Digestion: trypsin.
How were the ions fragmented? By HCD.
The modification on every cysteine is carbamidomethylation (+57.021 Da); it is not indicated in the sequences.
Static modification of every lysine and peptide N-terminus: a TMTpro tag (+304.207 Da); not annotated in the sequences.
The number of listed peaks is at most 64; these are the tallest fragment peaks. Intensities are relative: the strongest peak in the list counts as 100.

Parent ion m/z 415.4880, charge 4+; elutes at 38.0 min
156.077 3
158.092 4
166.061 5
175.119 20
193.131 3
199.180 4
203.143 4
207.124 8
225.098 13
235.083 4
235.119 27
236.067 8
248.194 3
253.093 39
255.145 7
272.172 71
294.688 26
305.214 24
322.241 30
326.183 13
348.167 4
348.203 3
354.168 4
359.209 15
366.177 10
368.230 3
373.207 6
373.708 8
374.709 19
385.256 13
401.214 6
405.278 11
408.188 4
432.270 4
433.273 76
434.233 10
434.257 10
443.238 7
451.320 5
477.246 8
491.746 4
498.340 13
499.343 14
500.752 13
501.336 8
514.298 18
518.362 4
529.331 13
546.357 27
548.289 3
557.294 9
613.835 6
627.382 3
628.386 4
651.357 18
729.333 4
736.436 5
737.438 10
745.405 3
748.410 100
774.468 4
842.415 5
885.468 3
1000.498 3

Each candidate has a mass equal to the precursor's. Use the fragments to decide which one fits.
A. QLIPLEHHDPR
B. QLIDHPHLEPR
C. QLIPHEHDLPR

QLIDHPHLEPR, listed as B. Matched b and y fragment ions: 8 for A, 17 for B and 10 for C.

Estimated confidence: 0.99
Ion assignments: 175.12: y1, 272.17: y2, 401.21: y3, 514.30: y4, 651.36: y5, 326.18: y5++, 748.41: y6, 374.71: y6++, 885.47: y7, 443.24: y7++, 1000.50: y8, 500.75: y8++, 557.29: y9++, 613.84: y10++, 433.27: b1, 546.36: b2, 774.47: b4, 158.09: y1-NH3, 255.15: y2-NH3, 434.23: y7-H2O++, 491.75: y8-H2O++, 548.29: y9-H2O++, 529.33: b2-NH3, 405.28: a1, 518.36: a2, 207.12: internal-HP-CO, 225.10: internal-DH-CO, 235.12: internal-HP, 253.09: internal-DH, 348.20: internal-PHL, 366.18: internal-IDH, 477.25: internal-PHLE, 305.21: tag ion